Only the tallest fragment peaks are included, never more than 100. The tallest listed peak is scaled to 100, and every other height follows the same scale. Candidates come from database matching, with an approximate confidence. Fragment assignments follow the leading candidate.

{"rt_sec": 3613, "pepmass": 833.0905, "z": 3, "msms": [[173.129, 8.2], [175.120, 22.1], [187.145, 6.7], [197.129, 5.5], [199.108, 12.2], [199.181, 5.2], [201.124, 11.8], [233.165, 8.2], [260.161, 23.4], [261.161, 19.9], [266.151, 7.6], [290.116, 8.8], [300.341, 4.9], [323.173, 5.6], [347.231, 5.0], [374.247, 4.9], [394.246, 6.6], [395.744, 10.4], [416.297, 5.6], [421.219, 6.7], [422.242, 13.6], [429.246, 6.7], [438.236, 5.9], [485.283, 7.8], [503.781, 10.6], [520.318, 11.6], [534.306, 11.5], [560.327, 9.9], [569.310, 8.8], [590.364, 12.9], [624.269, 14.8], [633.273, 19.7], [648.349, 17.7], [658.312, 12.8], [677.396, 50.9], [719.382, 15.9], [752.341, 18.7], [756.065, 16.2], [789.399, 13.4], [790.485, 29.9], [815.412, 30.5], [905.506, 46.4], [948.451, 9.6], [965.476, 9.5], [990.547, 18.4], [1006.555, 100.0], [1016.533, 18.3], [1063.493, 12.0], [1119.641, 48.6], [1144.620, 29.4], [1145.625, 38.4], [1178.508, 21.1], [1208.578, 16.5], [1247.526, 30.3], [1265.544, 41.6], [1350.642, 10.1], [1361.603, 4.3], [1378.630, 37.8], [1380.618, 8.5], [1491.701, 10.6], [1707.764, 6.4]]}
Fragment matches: 173.129 [internal SL-CO], 175.120 [y1], 201.124 [internal SL], 395.744 [y7++], 416.297 [y3], 421.219 [b3], 503.781 [y9++], 534.306 [b4], 560.327 [y10++], 590.364 [y5], 624.269 [b11-H2O++], 633.273 [b11++], 648.349 [b5], 677.396 [y6], 719.382 [b6], 790.485 [y7], 905.506 [y8], 948.451 [b8], 1006.555 [y9], 1063.493 [b9], 1119.641 [y10], 1178.508 [b10], 1247.526 [b11-H2O], 1265.544 [b11], 1361.603 [b12-NH3], 1378.630 [b12], 1491.701 [b13], 1707.764 [b15]
Best candidate: RYTLNADNDDSLLTDISSSKLR, probability 99%
Formula: C104H173N31O40
Error: +1.6 ppm
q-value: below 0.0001
Organism: Mus musculus
Observed mass: 2496.250 Da
Stretches of unproven order: R1-T3, D7-N8, K20-L21

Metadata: This one is from Mus musculus. Recorded for this sample: material: nuclear extract; extract: GFP-trap immunoprecipitate. Digestion of the proteins employed trypsin. Instrument = Q Exactive HF-X; fragmentation = HCD.